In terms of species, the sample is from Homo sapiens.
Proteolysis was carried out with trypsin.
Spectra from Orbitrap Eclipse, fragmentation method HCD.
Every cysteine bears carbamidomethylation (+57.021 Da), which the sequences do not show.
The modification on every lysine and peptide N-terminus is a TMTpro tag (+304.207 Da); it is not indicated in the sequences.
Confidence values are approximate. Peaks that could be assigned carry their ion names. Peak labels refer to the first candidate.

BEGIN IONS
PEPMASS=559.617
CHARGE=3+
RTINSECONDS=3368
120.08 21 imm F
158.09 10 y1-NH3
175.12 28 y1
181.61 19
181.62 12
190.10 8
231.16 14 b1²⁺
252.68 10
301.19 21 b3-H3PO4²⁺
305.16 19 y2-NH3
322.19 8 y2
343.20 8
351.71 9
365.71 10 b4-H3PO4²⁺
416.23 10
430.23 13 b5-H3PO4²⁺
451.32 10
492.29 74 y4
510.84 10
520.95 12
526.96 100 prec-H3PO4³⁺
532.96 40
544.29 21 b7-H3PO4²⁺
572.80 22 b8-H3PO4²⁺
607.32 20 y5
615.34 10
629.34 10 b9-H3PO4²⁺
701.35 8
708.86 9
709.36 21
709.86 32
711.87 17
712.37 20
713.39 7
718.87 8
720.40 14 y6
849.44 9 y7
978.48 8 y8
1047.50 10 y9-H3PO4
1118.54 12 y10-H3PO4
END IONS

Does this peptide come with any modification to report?
Yes, the peptide bears phosphorylation on S3.

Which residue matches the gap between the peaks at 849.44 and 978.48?
Here the gap is 129.04, a match for glutamate (E) with its residue mass of 129.04.

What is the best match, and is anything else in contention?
{"RAS[+79.9663]EELDGLFR": 0.99}